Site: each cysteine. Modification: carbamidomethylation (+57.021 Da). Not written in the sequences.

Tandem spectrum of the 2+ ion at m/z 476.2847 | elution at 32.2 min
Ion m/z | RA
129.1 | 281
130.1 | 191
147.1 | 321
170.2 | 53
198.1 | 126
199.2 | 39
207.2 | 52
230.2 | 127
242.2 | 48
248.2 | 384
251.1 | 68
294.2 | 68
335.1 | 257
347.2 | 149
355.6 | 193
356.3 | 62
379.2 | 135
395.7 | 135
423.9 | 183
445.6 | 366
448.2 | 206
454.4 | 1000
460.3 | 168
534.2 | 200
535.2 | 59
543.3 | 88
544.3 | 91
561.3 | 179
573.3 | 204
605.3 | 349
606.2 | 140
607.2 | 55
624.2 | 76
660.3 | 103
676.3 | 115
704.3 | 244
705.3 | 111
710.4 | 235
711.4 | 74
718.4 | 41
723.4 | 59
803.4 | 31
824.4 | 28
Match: (+26.02)-TNHIIVTK
Confidence: strong, 85%
Calculated monoisotopic mass: 950.5549 Da; Intensity explained: 45%; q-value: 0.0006
Peak labels:
129.1: y1-H2O
147.1: y1
230.2: y2-H2O
242.2: b2
248.2: y2
347.2: y3
355.6: y6 2+
379.2: b3
460.3: y4
573.3: y5
605.3: b5
606.2: b5 isotope
704.3: b6
705.3: b6 isotope
710.4: y6
711.4: y6 isotope
824.4: y7

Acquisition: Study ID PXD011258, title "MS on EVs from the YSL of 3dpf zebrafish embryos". Sample source (organism): Danio rerio. The protease here was trypsin. Instrument = LTQ Orbitrap; fragmentation = HCD. The fragment scans are low resolution (about ±0.5 m/z).